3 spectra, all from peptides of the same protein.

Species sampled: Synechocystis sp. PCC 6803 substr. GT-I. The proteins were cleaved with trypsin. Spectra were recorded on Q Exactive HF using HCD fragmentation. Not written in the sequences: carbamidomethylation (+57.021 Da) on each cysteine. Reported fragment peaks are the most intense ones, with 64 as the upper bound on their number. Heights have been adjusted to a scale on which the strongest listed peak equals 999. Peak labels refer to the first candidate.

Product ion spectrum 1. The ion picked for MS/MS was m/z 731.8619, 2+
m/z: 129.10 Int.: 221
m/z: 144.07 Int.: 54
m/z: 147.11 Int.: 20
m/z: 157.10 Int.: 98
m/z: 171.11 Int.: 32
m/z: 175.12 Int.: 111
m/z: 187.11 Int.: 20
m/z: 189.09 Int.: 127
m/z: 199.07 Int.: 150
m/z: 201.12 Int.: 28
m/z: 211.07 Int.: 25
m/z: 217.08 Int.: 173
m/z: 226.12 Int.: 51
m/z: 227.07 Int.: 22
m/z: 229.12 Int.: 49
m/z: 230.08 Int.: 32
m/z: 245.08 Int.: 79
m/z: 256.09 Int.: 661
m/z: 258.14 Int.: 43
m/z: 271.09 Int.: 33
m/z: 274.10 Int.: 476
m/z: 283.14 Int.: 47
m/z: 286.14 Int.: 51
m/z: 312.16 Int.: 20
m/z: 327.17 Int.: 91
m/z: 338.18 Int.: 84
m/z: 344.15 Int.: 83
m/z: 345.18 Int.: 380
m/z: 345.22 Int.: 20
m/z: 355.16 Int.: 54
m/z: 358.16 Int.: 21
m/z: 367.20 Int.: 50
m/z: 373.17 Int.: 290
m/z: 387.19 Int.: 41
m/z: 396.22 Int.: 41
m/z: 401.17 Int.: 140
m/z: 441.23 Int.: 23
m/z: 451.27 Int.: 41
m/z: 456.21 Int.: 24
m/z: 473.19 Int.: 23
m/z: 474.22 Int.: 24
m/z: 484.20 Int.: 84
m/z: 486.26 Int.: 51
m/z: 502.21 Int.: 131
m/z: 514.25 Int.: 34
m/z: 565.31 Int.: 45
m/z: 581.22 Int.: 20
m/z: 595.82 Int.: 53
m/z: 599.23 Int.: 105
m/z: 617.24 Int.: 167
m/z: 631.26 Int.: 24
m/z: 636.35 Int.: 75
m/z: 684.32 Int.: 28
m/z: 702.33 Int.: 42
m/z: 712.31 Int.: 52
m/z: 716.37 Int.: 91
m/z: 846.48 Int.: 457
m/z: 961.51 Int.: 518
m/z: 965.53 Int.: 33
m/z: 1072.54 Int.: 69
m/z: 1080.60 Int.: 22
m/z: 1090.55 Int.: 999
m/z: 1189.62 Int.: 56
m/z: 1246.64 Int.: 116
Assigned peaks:
- int GV-CO, 129.10
- int GV, 157.10
- y1, 175.12
- a2, 189.09
- b2-H2O, 199.07
- int VE-CO, 201.12
- b2, 217.08
- int ED-H2O, 227.07
- int VE, 229.12
- int ED, 245.08
- b3-H2O, 256.09
- int TGV, 258.14
- b3, 274.10
- int PAN, 283.14
- int GVE, 286.14
- y2, 338.18
- int VED, 344.15
- a4, 345.18
- b4-H2O, 355.16
- int EDI, 358.16
- y6++, 367.20
- b4, 373.17
- int TGVE, 387.19
- int IPAN, 396.22
- int GVED, 401.17
- y3, 451.27
- a5, 474.22
- b5-H2O, 484.20
- b5, 502.21
- y4, 565.31
- b6-H2O, 599.23
- b6, 617.24
- y5, 636.35
- b7-H2O, 712.31
- y6-NH3, 716.37
- y7, 846.48
- y8, 961.51
- y9-H2O, 1072.54
- y9, 1090.55
- y10, 1189.62
- y11, 1246.64
ID: DTGVEDIPANLYR
Probability: 0.99
Alternatives: n/a

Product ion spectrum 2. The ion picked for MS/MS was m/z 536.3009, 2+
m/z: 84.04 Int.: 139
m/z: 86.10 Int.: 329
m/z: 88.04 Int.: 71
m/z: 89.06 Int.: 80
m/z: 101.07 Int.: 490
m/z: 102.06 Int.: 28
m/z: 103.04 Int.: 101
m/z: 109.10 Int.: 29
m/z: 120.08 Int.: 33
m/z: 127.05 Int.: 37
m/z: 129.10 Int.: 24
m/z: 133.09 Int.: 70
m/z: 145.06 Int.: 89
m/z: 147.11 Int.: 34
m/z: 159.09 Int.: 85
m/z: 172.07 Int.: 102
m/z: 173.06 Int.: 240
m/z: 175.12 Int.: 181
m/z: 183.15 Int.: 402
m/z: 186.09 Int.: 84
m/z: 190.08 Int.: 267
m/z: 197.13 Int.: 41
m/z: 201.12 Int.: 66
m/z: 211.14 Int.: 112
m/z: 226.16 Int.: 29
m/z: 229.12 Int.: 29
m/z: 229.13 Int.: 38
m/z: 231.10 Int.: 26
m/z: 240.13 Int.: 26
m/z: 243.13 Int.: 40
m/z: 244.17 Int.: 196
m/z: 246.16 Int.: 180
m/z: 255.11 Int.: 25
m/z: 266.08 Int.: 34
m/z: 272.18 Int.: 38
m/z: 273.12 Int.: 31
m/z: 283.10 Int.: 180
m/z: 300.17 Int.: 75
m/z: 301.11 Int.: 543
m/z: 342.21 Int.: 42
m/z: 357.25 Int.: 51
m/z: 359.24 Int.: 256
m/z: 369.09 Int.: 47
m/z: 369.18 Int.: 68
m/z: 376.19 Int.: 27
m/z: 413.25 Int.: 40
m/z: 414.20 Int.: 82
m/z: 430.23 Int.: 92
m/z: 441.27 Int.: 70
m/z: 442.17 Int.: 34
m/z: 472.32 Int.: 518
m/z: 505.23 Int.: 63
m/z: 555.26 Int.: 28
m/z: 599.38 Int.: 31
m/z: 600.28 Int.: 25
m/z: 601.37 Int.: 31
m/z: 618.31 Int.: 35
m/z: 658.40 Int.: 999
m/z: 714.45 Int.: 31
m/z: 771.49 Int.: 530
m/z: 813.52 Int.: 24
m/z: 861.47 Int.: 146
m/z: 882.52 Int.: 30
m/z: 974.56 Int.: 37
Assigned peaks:
- Imm-Q-NH3, 84.04
- Imm-L/I, 86.10
- a1, 88.04
- Imm-Q, 101.07
- a2, 145.06
- Imm-W, 159.09
- b2, 173.06
- y1, 175.12
- int GQ, 186.09
- y2-NH3, 229.13
- y2, 246.16
- int LW-CO, 272.18
- a3, 273.12
- b3-H2O, 283.10
- int LW, 300.17
- b3, 301.11
- y3-NH3, 342.21
- y3, 359.24
- int LWL, 413.25
- b4, 414.20
- y4, 472.32
- b5, 600.28
- y5, 658.40
- y6, 771.49
- y7-NH3, 882.52
ID: DGQLWLLAR
Probability: 0.99
Alternatives: n/a

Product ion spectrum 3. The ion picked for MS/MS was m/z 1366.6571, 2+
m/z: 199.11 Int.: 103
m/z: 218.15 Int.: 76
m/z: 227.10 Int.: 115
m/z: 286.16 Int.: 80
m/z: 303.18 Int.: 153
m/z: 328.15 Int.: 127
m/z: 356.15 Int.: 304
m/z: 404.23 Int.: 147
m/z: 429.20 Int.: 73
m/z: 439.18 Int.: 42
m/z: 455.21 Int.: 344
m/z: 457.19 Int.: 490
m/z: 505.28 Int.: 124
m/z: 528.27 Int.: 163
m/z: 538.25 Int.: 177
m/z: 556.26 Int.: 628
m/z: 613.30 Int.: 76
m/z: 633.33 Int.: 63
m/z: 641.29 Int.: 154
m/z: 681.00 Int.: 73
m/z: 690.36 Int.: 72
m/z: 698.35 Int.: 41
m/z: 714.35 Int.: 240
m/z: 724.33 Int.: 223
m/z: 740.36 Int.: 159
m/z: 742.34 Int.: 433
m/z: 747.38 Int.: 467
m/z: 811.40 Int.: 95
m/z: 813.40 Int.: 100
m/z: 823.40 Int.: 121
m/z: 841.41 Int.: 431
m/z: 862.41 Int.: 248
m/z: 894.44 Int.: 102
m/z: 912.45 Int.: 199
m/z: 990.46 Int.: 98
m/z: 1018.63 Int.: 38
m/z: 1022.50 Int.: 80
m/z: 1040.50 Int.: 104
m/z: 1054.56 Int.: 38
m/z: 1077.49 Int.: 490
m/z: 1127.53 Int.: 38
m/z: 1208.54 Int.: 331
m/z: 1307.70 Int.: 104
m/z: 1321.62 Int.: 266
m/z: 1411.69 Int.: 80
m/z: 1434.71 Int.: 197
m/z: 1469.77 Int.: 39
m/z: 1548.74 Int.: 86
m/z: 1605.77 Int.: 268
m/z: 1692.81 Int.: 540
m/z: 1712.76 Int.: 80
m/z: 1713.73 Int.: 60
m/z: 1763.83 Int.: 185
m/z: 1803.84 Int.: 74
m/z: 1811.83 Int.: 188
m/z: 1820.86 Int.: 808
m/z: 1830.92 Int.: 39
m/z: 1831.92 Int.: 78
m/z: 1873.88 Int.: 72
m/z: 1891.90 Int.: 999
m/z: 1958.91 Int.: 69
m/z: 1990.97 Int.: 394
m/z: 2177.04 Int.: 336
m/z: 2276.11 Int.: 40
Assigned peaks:
- b2, 199.11
- y2, 218.15
- int PE, 227.10
- int VW, 286.16
- b3, 328.15
- int PEE, 356.15
- y3, 404.23
- a4, 429.20
- b4-H2O, 439.18
- int PEEV, 455.21
- b4, 457.19
- y4, 505.28
- a5, 528.27
- b5-H2O, 538.25
- b5, 556.26
- y5, 633.33
- int PEEVW, 641.29
- y6, 690.36
- a6, 714.35
- b6-H2O, 724.33
- int PEEVWV, 740.36
- b6, 742.34
- y7, 747.38
- b7-H2O, 823.40
- b7, 841.41
- y8, 862.41
- b8-H2O, 894.44
- b8, 912.45
- y9, 990.46
- b10-H2O, 1022.50
- b10, 1040.50
- y10, 1077.49
- b11, 1127.53
- y11, 1208.54
- y12, 1321.62
- b14, 1411.69
- y13, 1434.71
- y14, 1548.74
- y15, 1605.77
- y16, 1692.81
- y17, 1763.83
- y18-NH3, 1803.84
- y18, 1820.86
- y19-H2O, 1873.88
- y19, 1891.90
- y20, 1990.97
- y21, 2177.04
- y22, 2276.11
ID: TPEEVWVAGASGNLLMSQDGGQTWAK
Probability: 0.99
Alternatives: n/a

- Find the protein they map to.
  Photosystem II assembly lipoprotein Ycf48 (ycf48, P73069).

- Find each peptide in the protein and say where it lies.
  DGQLWLLAR (229-237), TPEEVWVAGASGNLLMSQDGGQTWAK (273-298), DTGVEDIPANLYR (299-311).

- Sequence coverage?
  Out of 342 residues, 48; that is 14%.